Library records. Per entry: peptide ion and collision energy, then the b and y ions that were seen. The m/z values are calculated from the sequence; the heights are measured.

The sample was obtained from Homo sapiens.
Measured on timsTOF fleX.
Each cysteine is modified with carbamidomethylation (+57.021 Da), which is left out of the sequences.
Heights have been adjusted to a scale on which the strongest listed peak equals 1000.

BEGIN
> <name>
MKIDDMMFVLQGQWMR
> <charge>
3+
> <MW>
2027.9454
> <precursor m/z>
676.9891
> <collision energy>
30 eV
# m/z	intensità	assegnazione
805.377	1000	y6
865.362	175	b7
918.461	754	y7
1012.430	842	b8
1017.530	597	y8
1111.498	754	b9
END

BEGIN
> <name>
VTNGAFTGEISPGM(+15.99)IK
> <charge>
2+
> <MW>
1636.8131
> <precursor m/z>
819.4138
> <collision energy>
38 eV
# m/z	intensità	assegnazione
890.465	685	y8
947.487	778	y9
1048.534	1000	y10
1077.521	926	b11
1195.603	481	y11
END

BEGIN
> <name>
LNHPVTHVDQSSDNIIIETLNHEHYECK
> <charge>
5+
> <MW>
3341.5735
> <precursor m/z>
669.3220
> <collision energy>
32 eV
# m/z	intensità	assegnazione
715.837	722	b13^2
736.308	279	y5
829.400	279	b15^2
865.351	709	y6
885.942	544	b16^2
898.489	633	b8
956.965	797	y15^2
1002.410	1000	y7
1013.516	620	b9
1116.453	595	y8
1141.575	709	b10
1239.622	443	b22^2
END

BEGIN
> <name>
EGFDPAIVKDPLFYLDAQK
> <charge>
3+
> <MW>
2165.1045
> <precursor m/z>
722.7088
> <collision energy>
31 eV
# m/z	intensità	assegnazione
737.383	864	y6
859.480	1000	y15^2
884.451	727	y7
916.993	803	y16^2
990.527	455	y17^2
997.535	182	y8
1094.588	803	y9
1169.584	530	b11
END

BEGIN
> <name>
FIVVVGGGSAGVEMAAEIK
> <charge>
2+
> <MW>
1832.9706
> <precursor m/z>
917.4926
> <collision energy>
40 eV
# m/z	intensità	assegnazione
531.314	241	y5
791.397	759	y7
887.499	926	b10
890.465	185	y8
944.520	1000	b11
947.487	648	y9
1018.524	519	y10
1043.588	222	b12
END

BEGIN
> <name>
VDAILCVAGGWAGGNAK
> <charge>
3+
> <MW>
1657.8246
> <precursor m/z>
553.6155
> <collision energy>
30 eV
# m/z	intensità	assegnazione
703.352	557	y7
817.395	899	y9
888.432	962	y10
956.487	127	b10
987.501	1000	y11
END

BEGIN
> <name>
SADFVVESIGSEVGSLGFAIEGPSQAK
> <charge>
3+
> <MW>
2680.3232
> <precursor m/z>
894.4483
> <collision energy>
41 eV
# m/z	intensità	assegnazione
716.357	794	y7
748.351	521	b7
829.441	835	y8
838.928	562	y17^2
900.479	137	y9
923.981	534	y19^2
948.467	658	b9
967.497	1000	y20^2
1005.489	151	b10
1032.018	753	y21^2
1047.547	548	y10
1081.552	397	y22^2
1092.521	603	b11
1104.568	575	y11
1204.621	301	y24^2
1221.563	671	b12
END

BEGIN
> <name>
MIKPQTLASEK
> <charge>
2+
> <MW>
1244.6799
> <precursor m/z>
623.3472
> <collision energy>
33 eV
# m/z	intensità	assegnazione
873.468	729	y8
883.507	108	b8
970.539	130	b9
1001.563	1000	y9
1114.647	59	y10
END

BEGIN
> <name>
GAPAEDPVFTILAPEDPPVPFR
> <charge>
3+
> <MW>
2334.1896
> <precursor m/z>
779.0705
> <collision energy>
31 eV
# m/z	intensità	assegnazione
884.415	1000	b9
955.507	929	y17^2
956.484	447	y8
985.463	500	b10
1053.536	821	y9
1055.546	661	y19^2
1098.547	196	b11
1237.658	625	y11
END

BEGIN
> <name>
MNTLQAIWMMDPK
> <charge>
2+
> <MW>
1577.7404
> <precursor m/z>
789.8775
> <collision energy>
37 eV
# m/z	intensità	assegnazione
807.353	622	y6
920.437	556	y7
958.482	244	b8
991.474	822	y8
1119.533	1000	y9
1232.617	689	y10
END

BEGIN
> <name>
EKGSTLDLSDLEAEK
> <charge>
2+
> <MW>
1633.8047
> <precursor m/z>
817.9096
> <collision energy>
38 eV
# m/z	intensità	assegnazione
904.462	938	y8
1019.489	1000	y9
1046.500	458	b10
1132.573	479	y10
1233.621	729	y11
END

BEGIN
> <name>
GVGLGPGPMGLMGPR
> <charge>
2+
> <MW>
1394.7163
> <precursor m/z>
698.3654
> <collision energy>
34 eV
# m/z	intensità	assegnazione
761.380	391	y7
858.432	625	y8
915.454	969	y9
1012.507	1000	y10
1067.538	672	b12
1069.528	703	y11
1124.559	156	b13
END

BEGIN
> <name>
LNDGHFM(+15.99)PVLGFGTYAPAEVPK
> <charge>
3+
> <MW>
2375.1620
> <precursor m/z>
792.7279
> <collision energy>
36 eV
# m/z	intensità	assegnazione
514.237	59	b9^2
599.290	256	b11^2
684.310	271	b6
868.909	276	b16^2
874.467	714	y8
917.435	143	b17^2
975.515	1000	y9
1017.475	330	b19^2
1017.511	197	y19^2
1027.467	369	b9
1032.536	842	y10
1067.009	330	b20^2
1140.551	384	b10
1179.604	350	y11
1197.572	69	b11
1236.626	167	y12
END